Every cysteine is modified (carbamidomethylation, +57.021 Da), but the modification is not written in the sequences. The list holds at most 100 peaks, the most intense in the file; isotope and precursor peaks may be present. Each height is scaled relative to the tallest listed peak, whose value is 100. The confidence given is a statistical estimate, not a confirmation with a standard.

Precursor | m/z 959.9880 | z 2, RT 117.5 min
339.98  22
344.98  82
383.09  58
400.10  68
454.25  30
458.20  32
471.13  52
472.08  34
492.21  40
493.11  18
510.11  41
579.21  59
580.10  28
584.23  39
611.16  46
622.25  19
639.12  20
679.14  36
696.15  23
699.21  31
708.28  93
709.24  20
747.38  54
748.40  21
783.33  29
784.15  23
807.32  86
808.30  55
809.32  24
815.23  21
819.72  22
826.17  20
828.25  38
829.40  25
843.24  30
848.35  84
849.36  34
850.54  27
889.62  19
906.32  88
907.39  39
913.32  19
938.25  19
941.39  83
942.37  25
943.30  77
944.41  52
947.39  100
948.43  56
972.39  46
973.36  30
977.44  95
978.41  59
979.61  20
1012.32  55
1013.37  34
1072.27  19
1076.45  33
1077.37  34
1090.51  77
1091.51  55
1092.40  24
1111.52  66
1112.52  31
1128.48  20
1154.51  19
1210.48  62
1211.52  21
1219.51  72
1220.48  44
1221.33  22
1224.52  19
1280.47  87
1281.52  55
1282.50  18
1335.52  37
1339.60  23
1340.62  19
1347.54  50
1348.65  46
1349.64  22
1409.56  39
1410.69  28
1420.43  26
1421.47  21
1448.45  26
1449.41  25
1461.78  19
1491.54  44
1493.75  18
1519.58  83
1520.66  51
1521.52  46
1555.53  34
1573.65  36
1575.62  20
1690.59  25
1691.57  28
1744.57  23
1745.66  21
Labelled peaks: y3+ 400.10, y4+ 471.13, y5+ 584.23, y6+ 747.38, y7+ 848.35, y8+ 947.39, y9+ 1076.45, y11+ 1280.47, y12+ 1409.56, y13++ 783.33, b4+ 510.11, b5+ 639.12, b6+ 696.15, b7+ 843.24, b8+ 972.39, b11+ 1335.52, b12+ 1448.45, b13+ 1519.58, b5-NH3+ 622.25, b6-NH3+ 679.14, b7-NH3+ 826.17, b10-H2O+ 1154.51, a7+ 815.23, y6+ 13C 748.40, y7+ 13C 849.36, y8+ 13C 948.43, b8+ 13C 973.36, y11+ 13C 1281.52, y12+ 13C 1410.69, b12+ 13C 1449.41, b13+ 13C 1520.66
Top hit: [-17.0265]-QLEREGFEVTYLAPQR - 99%
Elemental formula: C86H131N23O27; Monoisotopic mass: 1917.9585 Da; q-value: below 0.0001; From protein: Cysteine desulfurase IscS (iscS, P0A6B9); Protein positions: 113-128

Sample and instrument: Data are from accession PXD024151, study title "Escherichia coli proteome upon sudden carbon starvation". This sample is of Escherichia coli origin. Sample details: material: cells. The sample was digested using trypsin. MS2 spectra: CID, acquired on LTQ Orbitrap Elite. Fragments were measured at unit resolution, so match them within 0.5 m/z.